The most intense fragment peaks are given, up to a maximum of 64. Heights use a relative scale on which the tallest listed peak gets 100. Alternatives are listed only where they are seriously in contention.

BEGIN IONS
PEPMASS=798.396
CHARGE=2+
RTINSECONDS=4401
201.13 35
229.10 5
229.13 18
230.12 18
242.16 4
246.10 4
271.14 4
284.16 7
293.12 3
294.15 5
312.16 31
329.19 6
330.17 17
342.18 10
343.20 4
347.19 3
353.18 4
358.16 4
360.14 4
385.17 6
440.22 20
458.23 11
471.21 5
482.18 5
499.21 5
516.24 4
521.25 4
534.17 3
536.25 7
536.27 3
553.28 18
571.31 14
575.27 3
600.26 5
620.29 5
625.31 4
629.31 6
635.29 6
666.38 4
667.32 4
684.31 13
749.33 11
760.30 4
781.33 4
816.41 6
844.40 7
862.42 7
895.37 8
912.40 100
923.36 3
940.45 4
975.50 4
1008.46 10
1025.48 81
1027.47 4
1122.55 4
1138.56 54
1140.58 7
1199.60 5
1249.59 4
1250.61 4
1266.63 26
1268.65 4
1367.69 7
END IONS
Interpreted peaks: 293.12 [y2-NH3], 330.17 [b3], 440.22 [b4-H2O], 458.23 [b4], 516.24 [internal NNMR], 536.25 [y4-NH3], 553.28 [y4], 571.31 [b5], 625.31 [y10-NH3 2+], 666.38 [b6-H2O], 684.31 [y5], 781.33 [y6-NH3], 895.37 [y7-NH3], 912.40 [y7], 1008.46 [y8-NH3], 1025.48 [y8], 1138.56 [y9], 1199.60 [b10], 1249.59 [y10-NH3], 1266.63 [y10], 1268.65 [b11-H2O], 1367.69 [y11]
First choice: DLTQLLNNMRSQY
Estimated confidence: 99%
PTMs: none
Molecular formula: C67H110N20O23S
Precursor neutral mass: 1594.777 Da
Peptide ends: one end was not made by the enzyme

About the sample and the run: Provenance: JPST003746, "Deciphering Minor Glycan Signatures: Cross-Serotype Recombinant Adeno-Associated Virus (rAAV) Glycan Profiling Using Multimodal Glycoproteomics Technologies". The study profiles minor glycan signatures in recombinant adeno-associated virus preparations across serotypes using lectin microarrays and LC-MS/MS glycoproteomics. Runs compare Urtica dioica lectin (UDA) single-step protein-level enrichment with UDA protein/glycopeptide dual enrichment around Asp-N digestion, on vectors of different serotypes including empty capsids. The sample: organism: adeno-associated virus (recombinant vector); strain: AAV serotype 5; material: purified recombinant AAV vector preparation. Digestion: Asp-N. Measurements were performed with timsTOF fleX MALDI-2 as the instrument.